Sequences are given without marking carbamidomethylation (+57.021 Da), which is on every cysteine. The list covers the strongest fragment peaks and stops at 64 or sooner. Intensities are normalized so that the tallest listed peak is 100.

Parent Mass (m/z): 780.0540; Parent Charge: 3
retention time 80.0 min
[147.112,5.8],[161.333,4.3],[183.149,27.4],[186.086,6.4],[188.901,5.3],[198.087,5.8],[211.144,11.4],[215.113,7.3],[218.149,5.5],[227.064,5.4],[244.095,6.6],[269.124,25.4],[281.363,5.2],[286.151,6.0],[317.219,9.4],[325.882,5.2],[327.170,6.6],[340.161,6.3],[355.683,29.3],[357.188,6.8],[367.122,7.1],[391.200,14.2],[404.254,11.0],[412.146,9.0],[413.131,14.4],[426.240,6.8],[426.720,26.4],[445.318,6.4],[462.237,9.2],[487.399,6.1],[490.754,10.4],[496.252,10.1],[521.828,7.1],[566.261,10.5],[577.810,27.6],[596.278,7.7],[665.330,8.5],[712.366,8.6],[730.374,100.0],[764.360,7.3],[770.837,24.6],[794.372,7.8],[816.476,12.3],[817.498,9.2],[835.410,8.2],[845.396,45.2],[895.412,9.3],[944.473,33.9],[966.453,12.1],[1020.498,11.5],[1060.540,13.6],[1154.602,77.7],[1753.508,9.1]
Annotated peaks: 147.112 [y_1 +K]; 218.149 [y_2 +A]; 317.219 [y_3 +V]; 404.254 [y_4 +S]; 730.374 [y_7 +PND]; 845.396 [y_8 +D]; 944.473 [y_9 +V]; 1154.602 [y_11 +PL]; 577.810 [y_11++]; 215.113 [b_2 +R[+0.9840]G]; 286.151 [b_3 +A]; 357.188 [b_4 +A]; 327.170 [b_8++]; 355.683 [b_9++ +G]; 391.200 [b_10++ +A]; 426.720 [b_11++ +A]; 462.237 [b_12++ +A]; 490.754 [b_13++ +G]; 712.366 [y_7-H2O]; 198.087 [b_2-NH3]; 269.124 [b_3-NH3]; 340.161 [b_4-NH3]; 764.360 [b_10-NH3]; 835.410 [b_11-NH3]; 1020.498 [b_14-NH3]; 183.149 [internal PL-CO]; 186.086 [internal AGG]; 211.144 [internal PL]
Proposed sequence: R[+0.9840]GAAPAAGGAAAGGM[+15.9949]PLVDPNDSVAK
Confidence: 90%
Lower-ranked matches: nothing close
Calculated mass: 2337.1383 Da | Precursor mass error: +0.8 ppm | Share of listed intensity explained: 71% | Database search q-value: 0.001 | Species: Bdellovibrio bacteriovorus | Observed mass: 2337.140 Da | Stretches of unproven order: R1-G2, P5-G8, G14-M15, P16-L17, P20-D22

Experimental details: Sample details: organism: Bdellovibrio bacteriovorus; material: cells; extract: whole cell extract; method: Q Exactive, HCD, 120 min gradient. Digestion: trypsin. Fragmentation | HCD.